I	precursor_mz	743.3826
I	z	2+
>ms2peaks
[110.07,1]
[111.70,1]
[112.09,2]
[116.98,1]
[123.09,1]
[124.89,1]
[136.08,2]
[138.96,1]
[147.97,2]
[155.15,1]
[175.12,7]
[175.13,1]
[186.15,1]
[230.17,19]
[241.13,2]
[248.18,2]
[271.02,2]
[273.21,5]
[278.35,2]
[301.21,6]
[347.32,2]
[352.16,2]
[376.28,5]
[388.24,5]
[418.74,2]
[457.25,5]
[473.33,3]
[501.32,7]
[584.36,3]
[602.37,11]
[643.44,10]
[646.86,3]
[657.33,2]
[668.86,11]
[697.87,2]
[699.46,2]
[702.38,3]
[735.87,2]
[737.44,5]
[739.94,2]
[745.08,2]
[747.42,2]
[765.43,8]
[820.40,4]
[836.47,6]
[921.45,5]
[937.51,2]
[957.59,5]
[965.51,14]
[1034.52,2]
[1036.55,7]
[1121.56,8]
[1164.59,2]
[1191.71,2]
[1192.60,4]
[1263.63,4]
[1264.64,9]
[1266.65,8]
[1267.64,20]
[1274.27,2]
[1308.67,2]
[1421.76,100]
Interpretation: (+229.16)-ASLTYAEAQM(+15.99)R, probability 0.99
Elemental formula: C60[13C]4H105N16[15N]O21S; Mass error: +0.7 ppm; Bonds covered: 9 of 10; Taxon: Canis lupus; Observed mass: 1484.751 Da
Peak annotations: 112.09 Imm-R-17 | 136.08 Imm-Y | 175.12 y1 | 230.17 intact tag | 273.21 a1 | 301.21 b1 | 352.16 y6-18^2 | 388.24 b2 | 457.25 y4-64 | 473.33 a3 | 501.32 b3 | 584.36 b4-18 | 602.37 b4 | 657.33 y6-64 | 737.44 a5 | 747.42 b5-18 | 765.43 b5 | 820.40 y7-64 | 836.47 b6 | 921.45 y8-64 | 965.51 b7 | 1034.52 y9-64 | 1036.55 b8 | 1121.56 y10-64

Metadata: The biological source of the sample is Canis lupus familiaris. Time-resolved APEX2 proximity proteomics of ZO-1 in MDCK-II cells after a calcium switch, to follow how tight junction composition changes during belt assembly. Samples are compared with the calcium-depleted state (time zero) using TMT10plex labelling. Sample details: strain: MDCK-II. Proteolysis: trypsin. Mass spectrometer used: Orbitrap Fusion Lumos.